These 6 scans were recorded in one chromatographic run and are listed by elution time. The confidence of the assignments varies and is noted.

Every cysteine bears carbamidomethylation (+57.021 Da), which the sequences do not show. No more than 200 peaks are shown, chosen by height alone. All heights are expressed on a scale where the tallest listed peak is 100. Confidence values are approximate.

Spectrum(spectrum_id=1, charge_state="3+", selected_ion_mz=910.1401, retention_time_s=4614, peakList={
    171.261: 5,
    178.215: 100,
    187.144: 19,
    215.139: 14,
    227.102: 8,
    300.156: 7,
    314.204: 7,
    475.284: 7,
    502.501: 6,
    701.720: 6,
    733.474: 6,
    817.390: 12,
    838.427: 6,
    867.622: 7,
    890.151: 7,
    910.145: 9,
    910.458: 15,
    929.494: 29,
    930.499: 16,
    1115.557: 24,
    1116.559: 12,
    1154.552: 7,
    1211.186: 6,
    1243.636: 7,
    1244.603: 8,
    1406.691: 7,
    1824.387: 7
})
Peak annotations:
475.284,y4
929.494,y8
1115.557,y10
1243.636,y11
1406.691,y12
215.139,b2
314.204,b3
187.144,a2
910.145,precursor 3+
930.499,y8 iso1
1116.559,y10 iso1
Top hit: TLVAQK(+114.04)IDLPEYQGEPDEISIQK (strong)
From protein: Inosine triphosphate pyrophosphatase (ITPA, Q9BY32)
Protein positions: 34-56
Protein's organism: Homo sapiens
Termini: one end was not made by the enzyme

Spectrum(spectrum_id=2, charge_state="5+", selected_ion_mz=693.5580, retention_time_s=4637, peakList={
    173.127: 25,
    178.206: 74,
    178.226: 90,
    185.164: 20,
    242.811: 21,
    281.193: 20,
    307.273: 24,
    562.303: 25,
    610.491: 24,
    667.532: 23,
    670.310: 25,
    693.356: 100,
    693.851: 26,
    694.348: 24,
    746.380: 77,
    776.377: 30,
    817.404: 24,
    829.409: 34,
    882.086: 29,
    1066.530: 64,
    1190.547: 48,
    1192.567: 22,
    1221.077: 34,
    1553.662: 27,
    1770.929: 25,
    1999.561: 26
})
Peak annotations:
562.303,y5
746.380,y7
1190.547,y11
1192.567,y21 2+
1221.077,y22 2+
185.164,a2
693.356,precursor 5+
Top hit: VLKEPVNLEGDDTSLIHGK(+114.04)IPSEMPSPNFGK picked at isotope +1 (very weak); or VLK(+114.04)EPVNLEGDDTSLIHGKIPSEMPSPNFGK picked at isotope +1 (very weak)

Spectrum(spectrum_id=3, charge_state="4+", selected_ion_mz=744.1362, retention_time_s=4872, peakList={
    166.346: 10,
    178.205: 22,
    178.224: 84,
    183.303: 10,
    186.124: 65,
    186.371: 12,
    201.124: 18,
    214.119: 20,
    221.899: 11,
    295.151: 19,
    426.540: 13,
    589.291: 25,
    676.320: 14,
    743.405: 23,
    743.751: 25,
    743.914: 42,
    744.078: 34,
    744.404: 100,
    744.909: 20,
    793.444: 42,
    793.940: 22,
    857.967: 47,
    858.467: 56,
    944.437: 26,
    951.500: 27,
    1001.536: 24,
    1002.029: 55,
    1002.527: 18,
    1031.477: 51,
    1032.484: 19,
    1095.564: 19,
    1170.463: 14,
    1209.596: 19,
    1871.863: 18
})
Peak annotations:
589.291,y5
295.151,y5 2+
676.320,y6
944.437,y9
1031.477,y10
1095.564,y19 2+
214.119,b2
186.124,a2
1032.484,y10 iso1
Top hit: NVTLQNIIDRFQK(+114.04)ASVSGPNSPSETR picked at isotope +1 (weak)

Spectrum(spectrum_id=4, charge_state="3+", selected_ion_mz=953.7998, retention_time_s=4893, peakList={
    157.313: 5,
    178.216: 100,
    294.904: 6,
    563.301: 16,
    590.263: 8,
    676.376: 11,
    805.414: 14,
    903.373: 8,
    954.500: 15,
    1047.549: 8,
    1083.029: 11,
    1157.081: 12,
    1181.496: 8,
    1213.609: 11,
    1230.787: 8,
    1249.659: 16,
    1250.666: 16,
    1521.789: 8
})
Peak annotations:
563.301,y5
676.376,y6
805.414,y7
1047.549,y8
1249.659,y10
1083.029,y18 2+
1250.666,y10 iso1
Top hit: EAFSLFDK(+114.04)DGDGTITTK(+114.04)ELGTVMR (very weak)

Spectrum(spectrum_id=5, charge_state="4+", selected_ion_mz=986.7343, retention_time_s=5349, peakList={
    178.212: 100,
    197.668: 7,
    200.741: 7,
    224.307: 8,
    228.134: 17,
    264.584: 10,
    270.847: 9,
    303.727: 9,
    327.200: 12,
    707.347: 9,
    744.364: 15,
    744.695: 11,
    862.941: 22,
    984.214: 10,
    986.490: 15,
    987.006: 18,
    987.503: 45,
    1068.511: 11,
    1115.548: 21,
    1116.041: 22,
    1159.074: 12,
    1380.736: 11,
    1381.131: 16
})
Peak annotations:
707.347,y7
1115.548,y21 2+
1159.074,y22 2+
228.134,b2
327.200,b3
1116.041,y21 2+ iso1
Top hit: LNVWDLSK(+114.04)IGEEQSPEDAEDGPPELLFIHGGHTAK picked at isotope +1 (weak)

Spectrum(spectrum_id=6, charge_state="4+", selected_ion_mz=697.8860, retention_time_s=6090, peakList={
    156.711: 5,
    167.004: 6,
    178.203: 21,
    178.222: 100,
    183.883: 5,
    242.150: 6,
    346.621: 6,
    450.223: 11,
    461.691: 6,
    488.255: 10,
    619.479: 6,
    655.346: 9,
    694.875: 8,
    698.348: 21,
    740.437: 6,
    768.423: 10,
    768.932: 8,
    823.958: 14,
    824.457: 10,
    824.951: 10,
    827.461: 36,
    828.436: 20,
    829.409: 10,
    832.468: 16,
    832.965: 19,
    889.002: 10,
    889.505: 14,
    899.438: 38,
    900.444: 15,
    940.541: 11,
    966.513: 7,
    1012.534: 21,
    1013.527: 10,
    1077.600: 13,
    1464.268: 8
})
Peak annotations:
827.461,y8
940.541,y9
1077.600,y10
768.423,y14 2+
832.468,y15 2+
889.002,y16 2+
488.255,b3
899.438,b8
450.223,b8 2+
1012.534,b9
823.958,y15-NH3 2+
242.150,int LQ
824.457,y15-NH3 2+ iso1
832.965,y15 2+ iso1
889.505,y16 2+ iso1
900.444,b8 iso1
Top hit: RW(+31.99)LPAGDALLQMITIHLPSPVTAQK (very weak)

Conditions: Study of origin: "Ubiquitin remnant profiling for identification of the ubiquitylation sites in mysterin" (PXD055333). The material is from Homo sapiens. Conditions of this sample: strain: HEK293T; material: cells; genotype: mysterin RING finger and RZ finger mutant (H4014N/H4509A) overexpression; extract: K-ε-GG ubiquitin remnant peptide enrichment. Digestion of the proteins employed trypsin. Acquired on Orbitrap Fusion Lumos with HCD.